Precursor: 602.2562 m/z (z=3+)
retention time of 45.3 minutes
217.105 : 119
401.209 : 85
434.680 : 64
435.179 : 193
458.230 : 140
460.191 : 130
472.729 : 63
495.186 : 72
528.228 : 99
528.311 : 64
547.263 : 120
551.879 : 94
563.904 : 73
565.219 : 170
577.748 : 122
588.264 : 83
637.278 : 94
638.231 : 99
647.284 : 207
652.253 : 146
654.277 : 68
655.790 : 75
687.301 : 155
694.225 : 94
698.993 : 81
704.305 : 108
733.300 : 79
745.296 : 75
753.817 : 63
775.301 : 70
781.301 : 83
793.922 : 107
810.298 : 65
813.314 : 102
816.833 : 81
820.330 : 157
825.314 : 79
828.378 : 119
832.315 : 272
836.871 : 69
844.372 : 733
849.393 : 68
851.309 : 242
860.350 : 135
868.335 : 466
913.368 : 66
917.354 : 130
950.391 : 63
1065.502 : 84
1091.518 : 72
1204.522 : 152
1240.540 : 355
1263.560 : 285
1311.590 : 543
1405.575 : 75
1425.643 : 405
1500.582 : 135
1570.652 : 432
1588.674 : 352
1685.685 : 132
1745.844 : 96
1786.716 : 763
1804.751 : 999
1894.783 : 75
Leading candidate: TDYNASVSVPDSSGPER, carrying an aluminium ion in place of three protons (+23.958 Da) at an undetermined site
Chance of being right: 0.90
Precursor neutral mass: 1803.747 Da
Fragment annotation:
217.105 : 119 <unknown>
401.209 : 85 <y3>
434.680 : 64 <y8++>
435.179 : 193 <unknown>
458.230 : 140 <y4>
460.191 : 130 <unknown>
472.729 : 63 <unknown>
495.186 : 72 <unknown>
528.228 : 99 <unknown>
528.311 : 64 <unknown>
547.263 : 120 <unknown>
551.879 : 94 <unknown>
563.904 : 73 <unknown>
565.219 : 170 <b5>
577.748 : 122 <unknown>
588.264 : 83 <unknown>
637.278 : 94 <unknown>
638.231 : 99 <unknown>
647.284 : 207 <y13-H2O++>
652.253 : 146 <b6>
654.277 : 68 <unknown>
655.790 : 75 <unknown>
687.301 : 155 <unknown>
694.225 : 94 <unknown>
698.993 : 81 <unknown>
704.305 : 108 <y14-H2O++>
733.300 : 79 <unknown>
745.296 : 75 <unknown>
753.817 : 63 <unknown>
775.301 : 70 <unknown>
781.301 : 83 <unknown>
793.922 : 107 <unknown>
810.298 : 65 <unknown>
813.314 : 102 <unknown>
816.833 : 81 <unknown>
820.330 : 157 <unknown>
825.314 : 79 <unknown>
828.378 : 119 <unknown>
832.315 : 272 <unknown>
836.871 : 69 <unknown>
844.372 : 733 <unknown>
849.393 : 68 <unknown>
851.309 : 242 <y8-NH3>
860.350 : 135 <unknown>
868.335 : 466 <y8>
913.368 : 66 <unknown>
917.354 : 130 <unknown>
950.391 : 63 <y9-NH3>
1065.502 : 84 <unknown>
1091.518 : 72 <unknown>
1204.522 : 152 <unknown>
1240.540 : 355 <y12>
1263.560 : 285 <unknown>
1311.590 : 543 <y13>
1405.575 : 75 <unknown>
1425.643 : 405 <y14>
1500.582 : 135 <unknown>
1570.652 : 432 <y15-H2O>
1588.674 : 352 <y15>
1685.685 : 132 <y16-H2O>
1745.844 : 96 <unknown>
1786.716 : 763 <unknown>
1804.751 : 999 <precursor>
1894.783 : 75 <unknown>

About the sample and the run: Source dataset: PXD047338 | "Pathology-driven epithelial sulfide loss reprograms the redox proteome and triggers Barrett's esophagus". Source organism: Homo sapiens. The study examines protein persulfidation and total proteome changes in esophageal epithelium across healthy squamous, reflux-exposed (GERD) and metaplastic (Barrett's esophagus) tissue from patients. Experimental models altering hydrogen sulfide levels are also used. Sample conditions: material: esophageal biopsy. Protein cleavage by trypsin. Instrument: timsTOF Pro 2.